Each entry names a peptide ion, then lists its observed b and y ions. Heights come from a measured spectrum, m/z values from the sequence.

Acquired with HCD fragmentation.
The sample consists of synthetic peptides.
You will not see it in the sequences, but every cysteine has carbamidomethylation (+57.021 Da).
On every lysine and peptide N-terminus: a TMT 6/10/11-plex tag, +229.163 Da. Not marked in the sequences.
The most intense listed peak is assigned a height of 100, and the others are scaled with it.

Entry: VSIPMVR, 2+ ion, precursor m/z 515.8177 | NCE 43
m/z 175.119 | i 77 | label y1; m/z 274.187 | i 7 | label y2; m/z 329.239 | i 24 | label b1; m/z 405.228 | i 2 | label y3; m/z 416.271 | i 60 | label b2; m/z 502.281 | i 28 | label y4; m/z 529.355 | i 100 | label b3; m/z 615.365 | i 6 | label y5;
m/z 626.407 | i 8 | label b4; m/z 702.397 | i 22 | label y6; m/z 757.448 | i 21 | label b5

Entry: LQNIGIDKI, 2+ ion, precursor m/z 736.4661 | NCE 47
m/z 343.254 | i 100 | label b1; m/z 471.313 | i 74 | label b2; m/z 489.360 | i 67 | label y2; m/z 585.356 | i 82 | label b3; m/z 604.387 | i 19 | label y3; m/z 698.440 | i 15 | label b4; m/z 717.471 | i 4 | label y4; m/z 755.461 | i 22 | label b5;
m/z 774.492 | i 21 | label y5; m/z 868.545 | i 4 | label b6; m/z 887.576 | i 6 | label y6; m/z 983.572 | i 10 | label b7; m/z 1001.619 | i 4 | label y7

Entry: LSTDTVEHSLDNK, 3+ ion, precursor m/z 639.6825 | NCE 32
m/z 343.254 | i 6 | label b1; m/z 376.276 | i 15 | label y1; m/z 430.286 | i 2 | label b2; m/z 471.764 | i 51 | label y6²⁺; m/z 490.319 | i 49 | label y2; m/z 531.334 | i 3 | label b3; m/z 536.285 | i 10 | label y7²⁺; m/z 556.793 | i 63 | label b8²⁺;
m/z 585.819 | i 3 | label y8²⁺; m/z 600.309 | i 54 | label b9²⁺; m/z 605.346 | i 59 | label y3; m/z 636.343 | i 15 | label y9²⁺; m/z 646.361 | i 36 | label b4; m/z 656.851 | i 8 | label b10²⁺; m/z 714.364 | i 31 | label b11²⁺; m/z 718.430 | i 57 | label y4;
m/z 747.409 | i 36 | label b5; m/z 771.386 | i 6 | label b12²⁺; m/z 787.897 | i 7 | label y12²⁺; m/z 805.462 | i 89 | label y5; m/z 846.477 | i 35 | label b6; m/z 942.521 | i 17 | label y6; m/z 975.520 | i 100 | label b7; m/z 1071.563 | i 5 | label y7;
m/z 1112.578 | i 2 | label b8

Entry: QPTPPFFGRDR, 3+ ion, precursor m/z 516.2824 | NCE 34
m/z 120.081 | i 10 | label imm(F); m/z 175.119 | i 66 | label y1; m/z 252.138 | i 3 | label y4²⁺; m/z 290.146 | i 4 | label y2; m/z 325.672 | i 9 | label y5²⁺; m/z 358.229 | i 100 | label b1; m/z 399.206 | i 4 | label y6²⁺; m/z 447.733 | i 14 | label y7²⁺;
m/z 455.282 | i 6 | label b2; m/z 496.259 | i 85 | label y8²⁺; m/z 503.268 | i 9 | label y4; m/z 546.783 | i 6 | label y9²⁺; m/z 556.329 | i 84 | label b3; m/z 595.309 | i 69 | label y10²⁺; m/z 650.337 | i 15 | label y5; m/z 686.864 | i 51 | label b10²⁺;
m/z 797.405 | i 8 | label y6; m/z 894.458 | i 17 | label y7; m/z 897.503 | i 6 | label b6; m/z 991.511 | i 9 | label y8

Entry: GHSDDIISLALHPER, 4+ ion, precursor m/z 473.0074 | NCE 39
m/z 175.119 | i 26 | label y1; m/z 212.629 | i 19 | label b2²⁺; m/z 256.145 | i 9 | label b3²⁺; m/z 269.640 | i 13 | label y4²⁺; m/z 287.192 | i 9 | label b1; m/z 304.162 | i 3 | label y2; m/z 313.658 | i 26 | label b4²⁺; m/z 326.182 | i 3 | label y5²⁺;
m/z 361.701 | i 5 | label y6²⁺; m/z 371.172 | i 100 | label b5²⁺; m/z 401.214 | i 77 | label y3; m/z 418.243 | i 3 | label y7²⁺; m/z 424.251 | i 23 | label b2; m/z 427.714 | i 27 | label b6²⁺; m/z 461.759 | i 7 | label y8²⁺; m/z 484.256 | i 5 | label b7²⁺;
m/z 511.283 | i 2 | label b3; m/z 527.772 | i 8 | label b8²⁺; m/z 538.273 | i 31 | label y4; m/z 626.310 | i 5 | label b4; m/z 651.357 | i 16 | label y5; m/z 722.394 | i 19 | label y6; m/z 741.336 | i 32 | label b5; m/z 835.478 | i 6 | label y7;
m/z 854.421 | i 10 | label b6; m/z 922.510 | i 13 | label y8; m/z 967.505 | i 1 | label b7; m/z 1035.595 | i 2 | label y9; m/z 1054.537 | i 1 | label b8

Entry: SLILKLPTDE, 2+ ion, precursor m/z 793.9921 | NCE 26
m/z 317.202 | i 8 | label b1; m/z 430.286 | i 11 | label b2; m/z 461.188 | i 17 | label y4; m/z 507.360 | i 23 | label b5²⁺; m/z 543.370 | i 16 | label b3; m/z 563.902 | i 66 | label b6²⁺; m/z 574.272 | i 7 | label y5; m/z 656.454 | i 11 | label b4;
m/z 662.952 | i 16 | label b8²⁺; m/z 720.466 | i 100 | label b9²⁺; m/z 931.530 | i 10 | label y6; m/z 1013.712 | i 9 | label b5; m/z 1044.614 | i 13 | label y7; m/z 1126.796 | i 12 | label b6; m/z 1157.698 | i 7 | label y8; m/z 1270.782 | i 4 | label y9